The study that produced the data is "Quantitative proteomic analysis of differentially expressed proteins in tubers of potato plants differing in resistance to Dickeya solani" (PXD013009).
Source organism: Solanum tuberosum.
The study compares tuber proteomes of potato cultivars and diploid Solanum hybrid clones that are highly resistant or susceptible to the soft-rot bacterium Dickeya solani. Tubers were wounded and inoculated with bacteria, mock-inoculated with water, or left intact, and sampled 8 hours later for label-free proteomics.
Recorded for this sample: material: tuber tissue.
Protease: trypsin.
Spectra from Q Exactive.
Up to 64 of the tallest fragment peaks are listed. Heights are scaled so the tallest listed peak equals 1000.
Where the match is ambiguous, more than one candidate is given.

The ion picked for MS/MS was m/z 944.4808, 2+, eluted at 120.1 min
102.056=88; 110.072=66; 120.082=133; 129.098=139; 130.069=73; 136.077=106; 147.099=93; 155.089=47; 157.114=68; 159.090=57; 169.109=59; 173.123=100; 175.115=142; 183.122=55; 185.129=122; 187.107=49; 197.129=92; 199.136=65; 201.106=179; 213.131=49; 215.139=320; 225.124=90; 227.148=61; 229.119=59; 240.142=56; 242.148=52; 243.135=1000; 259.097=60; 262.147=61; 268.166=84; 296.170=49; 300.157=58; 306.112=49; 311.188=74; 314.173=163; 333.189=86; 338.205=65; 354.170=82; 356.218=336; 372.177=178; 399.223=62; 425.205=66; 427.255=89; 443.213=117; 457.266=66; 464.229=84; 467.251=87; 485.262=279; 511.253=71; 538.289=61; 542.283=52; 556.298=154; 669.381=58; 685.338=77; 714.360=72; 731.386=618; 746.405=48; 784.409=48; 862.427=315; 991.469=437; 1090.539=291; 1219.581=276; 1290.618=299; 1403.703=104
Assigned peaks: 262.147 -> y2 +SR; 333.189 -> y3 +A; 464.229 -> y4 +M; 731.386 -> y7 +PGL; 862.427 -> y8 +M; 991.469 -> y9 +E; 1090.539 -> y10 +V; 1219.581 -> y11 +E; 1290.618 -> y12 +A; 1403.703 -> y13 +L; 243.135 -> b2 +LE; 356.218 -> b3 +I; 485.262 -> b4 +E; 669.381 -> b6 +LA; 714.360 -> y7-NH3; 225.124 -> b2-H2O; 338.205 -> b3-H2O; 467.251 -> b4-H2O; 215.139 -> a2; 457.266 -> a4; 185.129 -> int. LA; 229.119 -> int. EV; 268.166 -> int. PGL; 300.157 -> int. AEV; 314.173 -> int. ELA; 372.177 -> int. EIE; 427.255 -> int. IELA; 443.213 -> int. ELAE; 102.056 -> imm(E)
Candidates, best first:
  LEIELAEVEMPGLMASR (confidence 0.99)
Modifications: none | Mass error: -0.6 ppm | Intensity explained: 69% | Cleavages seen: 12 of 16 | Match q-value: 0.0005 | Precursor neutral mass: 1886.947 Da | Order not shown by the fragments: L1-E2, P11-L13, S16-R17